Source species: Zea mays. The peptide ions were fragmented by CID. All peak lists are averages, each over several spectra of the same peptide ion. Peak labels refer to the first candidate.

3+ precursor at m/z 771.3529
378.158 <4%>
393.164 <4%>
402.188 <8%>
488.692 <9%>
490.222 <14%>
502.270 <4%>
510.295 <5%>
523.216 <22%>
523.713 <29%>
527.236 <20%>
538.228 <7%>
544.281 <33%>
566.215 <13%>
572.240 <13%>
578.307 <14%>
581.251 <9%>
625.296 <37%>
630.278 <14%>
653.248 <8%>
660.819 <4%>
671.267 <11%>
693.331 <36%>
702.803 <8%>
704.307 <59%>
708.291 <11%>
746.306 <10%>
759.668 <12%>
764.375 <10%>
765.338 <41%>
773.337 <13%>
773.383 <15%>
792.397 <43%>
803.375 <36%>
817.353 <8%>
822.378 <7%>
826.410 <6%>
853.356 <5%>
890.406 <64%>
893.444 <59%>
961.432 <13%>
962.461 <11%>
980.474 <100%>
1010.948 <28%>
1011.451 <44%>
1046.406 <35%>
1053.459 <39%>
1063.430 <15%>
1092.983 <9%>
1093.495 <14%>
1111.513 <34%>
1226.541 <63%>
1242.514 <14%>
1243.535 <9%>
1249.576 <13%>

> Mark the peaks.
544.281 y4
704.307 y5 +C[+57.0215]
803.375 y6 +V
402.188 y6++
890.406 y7 +S
1053.459 y8 +Y
527.236 y8++
1249.576 y10 +PV
625.296 y10++
660.819 y11++ +A
822.378 y14++ +GHE
1010.948 y17++ +TFE
1063.430 b9
630.278 b11++ +PV
523.216 b4-NH3
708.291 b6-H2O
1046.406 b9-NH3
523.713 b9-NH3++
1242.514 b11-NH3
702.803 b12-H2O++
765.338 p-H2O+++
378.158 int(TFE)
1011.451 y17++ isotope
1243.535 b11-NH3 isotope

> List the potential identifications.
QYTFEGHEAPVYSVC[+57.0215]PHYK 0.99

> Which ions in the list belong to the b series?
b9 and b11.

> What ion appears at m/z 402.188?
The peak at m/z 402.188 is the ion y6++, which here means the last 6 residues (VCPHYK), charge 2+.

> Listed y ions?
y4, y5, y6, y7, y8, y10, y11, y14 and y17.